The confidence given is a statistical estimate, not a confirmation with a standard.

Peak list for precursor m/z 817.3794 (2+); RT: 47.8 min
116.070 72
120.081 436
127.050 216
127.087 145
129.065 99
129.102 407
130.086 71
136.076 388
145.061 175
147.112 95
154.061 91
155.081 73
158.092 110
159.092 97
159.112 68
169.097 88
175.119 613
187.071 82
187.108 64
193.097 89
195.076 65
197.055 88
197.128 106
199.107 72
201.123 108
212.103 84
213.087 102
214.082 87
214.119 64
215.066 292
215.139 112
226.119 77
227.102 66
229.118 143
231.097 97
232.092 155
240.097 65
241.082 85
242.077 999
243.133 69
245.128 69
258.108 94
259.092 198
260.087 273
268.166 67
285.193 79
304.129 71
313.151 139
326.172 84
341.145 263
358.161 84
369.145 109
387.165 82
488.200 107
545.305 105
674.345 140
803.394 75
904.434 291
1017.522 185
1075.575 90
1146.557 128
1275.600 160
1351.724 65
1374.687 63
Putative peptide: [Carbamidomethyl]-DSVEEITEEQLER
Assignment confidence: 0.55
Other possibilities: D[Carbamidomethyl]SVEEITEEQLER, probability 0.20
The fragments leave the site open.
What each peak is (best match): 145.06 is a1, 158.09 is y1-NH3, 159.11 is int. SV-CO, 169.10 is int. SV-H2O, 175.12 is y1, 187.11 is int. SV, 197.13 is int. IT-H2O, 201.12 is int. VE-CO, 213.09 is int. TE-H2O, 215.14 is int. IT, 229.12 is int. VE, 231.10 is int. TE, 232.09 is a2, 240.10 is int. EQ-H2O, 241.08 is int. EE-H2O, 242.08 is b2-H2O, 243.13 is int. EI, 258.11 is int. EQ, 259.09 is int. EE, 260.09 is b2, 341.15 is b3-H2O, 358.16 is int. VEE, 488.20 is b4, 545.31 is y4, 674.35 is y5, 803.39 is y6, 904.43 is y7, 1017.52 is y8, 1146.56 is y9, 1275.60 is y10, 1374.69 is y11

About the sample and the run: Proteins were proteolysed with trypsin. Frag. method: HCD.